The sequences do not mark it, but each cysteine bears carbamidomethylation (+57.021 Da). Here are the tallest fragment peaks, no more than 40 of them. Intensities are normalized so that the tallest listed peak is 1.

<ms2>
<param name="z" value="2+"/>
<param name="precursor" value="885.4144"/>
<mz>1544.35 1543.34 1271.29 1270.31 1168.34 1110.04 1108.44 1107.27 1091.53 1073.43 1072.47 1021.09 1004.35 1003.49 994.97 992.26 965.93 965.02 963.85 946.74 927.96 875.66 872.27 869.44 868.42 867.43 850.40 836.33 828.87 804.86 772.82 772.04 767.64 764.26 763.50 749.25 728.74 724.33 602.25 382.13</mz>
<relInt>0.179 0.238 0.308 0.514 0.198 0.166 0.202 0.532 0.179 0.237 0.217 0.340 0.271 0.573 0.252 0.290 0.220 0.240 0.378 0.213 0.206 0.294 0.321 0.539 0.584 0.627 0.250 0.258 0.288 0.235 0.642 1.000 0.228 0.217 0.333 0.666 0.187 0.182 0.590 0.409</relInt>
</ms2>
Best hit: LISWYDNEFGYSNR(+6.02)
Confidence: high
PTMs: a heavy SILAC label on R14; Formula: C75[13C]6H110N20O25; Calculated mass: 1768.8152 Da; Precursor error: -0.6 ppm; Cleavages seen: 9 of 13; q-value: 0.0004; Source protein: Glyceraldehyde-3-phosphate dehydrogenase (GAPDH, P04406); Measured neutral mass: 1768.814 Da; Order taken from the database: N7-E8, G10-Y11, S12-R14
Interpreted peaks:
* 382.13 = y3
* 602.25 = y5
* 728.74 = y11(2+)
* 749.25 = y6
* 772.04 = y12(2+)
* 828.87 = y13(2+)
* 992.26 = y8
* 1021.09 = b8
* 1107.27 = y9
* 1108.44 = y9 13C
* 1168.34 = b9
* 1270.31 = y10
* 1271.29 = y10 13C
* 1543.34 = y12
* 1544.35 = y12 13C

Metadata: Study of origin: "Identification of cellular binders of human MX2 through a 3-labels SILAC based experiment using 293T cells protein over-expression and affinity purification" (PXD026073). The sample was obtained from Homo sapiens. The study searches for cellular proteins that bind the interferon-induced antiviral protein MX2 in human 293T cells. Tagged MX2, MX1, the MX2 R11-13A mutant, GFP or GFP fused to the MX2 amino-terminal domain, or empty vector were over-expressed in cells labelled by 3-plex SILAC, affinity purified, pooled and compared by binding protein ratios. Conditions of this sample: strain: 293T; material: cell lysate; extract: streptavidin affinity purification. Proteolysis was carried out with trypsin. Acquisition was done on LTQ Orbitrap Velos. Fragment tolerance: 0.5 m/z.